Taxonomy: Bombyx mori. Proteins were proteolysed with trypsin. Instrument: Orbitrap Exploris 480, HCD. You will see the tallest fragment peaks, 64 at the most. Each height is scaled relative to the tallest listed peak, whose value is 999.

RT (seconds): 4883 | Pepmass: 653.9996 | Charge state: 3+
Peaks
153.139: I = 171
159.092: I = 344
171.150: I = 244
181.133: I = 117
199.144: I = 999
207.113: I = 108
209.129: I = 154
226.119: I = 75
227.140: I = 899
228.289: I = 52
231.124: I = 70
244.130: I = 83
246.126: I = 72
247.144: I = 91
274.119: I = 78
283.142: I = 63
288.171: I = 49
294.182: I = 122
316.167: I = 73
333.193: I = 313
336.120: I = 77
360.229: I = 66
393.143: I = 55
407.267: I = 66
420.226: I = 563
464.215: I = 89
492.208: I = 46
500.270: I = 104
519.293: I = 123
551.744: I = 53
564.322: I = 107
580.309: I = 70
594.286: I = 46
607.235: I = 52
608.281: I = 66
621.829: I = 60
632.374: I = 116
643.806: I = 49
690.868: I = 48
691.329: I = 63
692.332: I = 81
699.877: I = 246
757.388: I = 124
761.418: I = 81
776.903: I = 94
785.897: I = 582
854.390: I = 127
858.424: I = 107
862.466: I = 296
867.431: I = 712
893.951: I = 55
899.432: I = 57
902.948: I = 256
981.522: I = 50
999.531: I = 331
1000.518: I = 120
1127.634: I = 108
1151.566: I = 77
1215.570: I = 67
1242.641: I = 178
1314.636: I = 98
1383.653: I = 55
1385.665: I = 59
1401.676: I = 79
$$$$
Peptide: [+42.0106]-IAYGDGVDKHTELVSWK
How sure: likely
Alternatives: none found
Neutral mass: 1958.977 Da
Assigned peaks: 199.144 a2, 227.140 b2, 867.431 y15++, 785.897 y14++, 420.226 y3, 159.092 W immonium, 999.531 y8, 333.193 y2, 862.466 y7, 902.948 y16++, 699.877 y12++, 1242.641 y10, 209.129 b2-H2O, 757.388 y13++, 519.293 y4, 632.374 y5, 1127.634 y9, 564.322 y9++, 858.424 y15-H2O++, 500.270 y8++, 776.903 y14-H2O++, 244.130 int DK, 761.418 y6, 274.119 int SW, 336.120 int YGD, 316.167 y2-NH3, 246.126 int SW-CO, 621.829 y10++, 393.143 int YGDG, 893.951 y16-H2O++, 981.522 y8-H2O, 690.868 y12-H2O++